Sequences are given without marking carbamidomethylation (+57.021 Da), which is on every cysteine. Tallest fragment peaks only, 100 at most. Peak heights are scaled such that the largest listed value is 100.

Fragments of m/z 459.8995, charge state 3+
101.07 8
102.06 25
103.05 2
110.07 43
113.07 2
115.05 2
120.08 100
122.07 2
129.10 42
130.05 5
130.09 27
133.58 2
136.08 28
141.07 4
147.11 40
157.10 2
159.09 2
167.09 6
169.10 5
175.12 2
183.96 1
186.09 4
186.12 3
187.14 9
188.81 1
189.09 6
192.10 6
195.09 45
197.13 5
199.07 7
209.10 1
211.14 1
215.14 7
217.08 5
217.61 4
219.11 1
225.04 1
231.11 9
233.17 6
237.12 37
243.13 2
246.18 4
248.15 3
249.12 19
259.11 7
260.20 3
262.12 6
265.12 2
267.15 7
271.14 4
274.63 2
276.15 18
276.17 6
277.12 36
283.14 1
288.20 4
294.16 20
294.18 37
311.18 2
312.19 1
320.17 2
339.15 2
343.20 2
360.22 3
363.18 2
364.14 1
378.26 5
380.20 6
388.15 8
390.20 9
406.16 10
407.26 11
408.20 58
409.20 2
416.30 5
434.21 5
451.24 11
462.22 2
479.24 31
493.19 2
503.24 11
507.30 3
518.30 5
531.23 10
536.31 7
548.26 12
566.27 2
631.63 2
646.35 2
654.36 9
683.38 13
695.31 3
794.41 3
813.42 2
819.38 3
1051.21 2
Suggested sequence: HGVNASEFEIFK, probability 0.99
Theoretical neutral mass: 1376.6725 Da; Mass error: +3.0 ppm; Share of listed intensity explained: 74%; Bond coverage: 10 of 11; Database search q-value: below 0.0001
Ion assignments:
mz,ion
147.11,y_1
294.18,y_2
407.26,y_3
536.31,y_4
683.38,y_5
195.09,b_2
294.16,b_3
408.20,b_4
479.24,b_5
566.27,b_6
695.31,b_7
129.10,y_1-H2O
130.09,y_1-NH3
276.17,y_2-H2O
518.30,y_4-H2O
794.41,y_6-H2O
276.15,b_3-H2O
462.22,b_5-NH3
231.11,b_5-H2O++
548.26,b_6-H2O
274.63,b_6-H2O++
339.15,b_7-H2O++
167.09,a_2
380.20,a_4
451.24,a_5
157.10,int. GV
189.09,int. SE-CO
199.07,int. SE-H2O
215.14,int. EI-CO
217.08,int. SE
243.13,int. EI
249.12,int. EF-CO
259.11,int. EF-H2O
271.14,int. GVN
277.12,int. EF
388.15,int. EFE-H2O
390.20,int. FEI
406.16,int. EFE
493.19,int. SEFE
102.06,immonium E
110.07,immonium H
120.08,immonium F

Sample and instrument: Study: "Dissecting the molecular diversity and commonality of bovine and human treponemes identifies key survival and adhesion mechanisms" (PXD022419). Proteolytic enzyme: trypsin. Analysis was carried out on Q Exactive.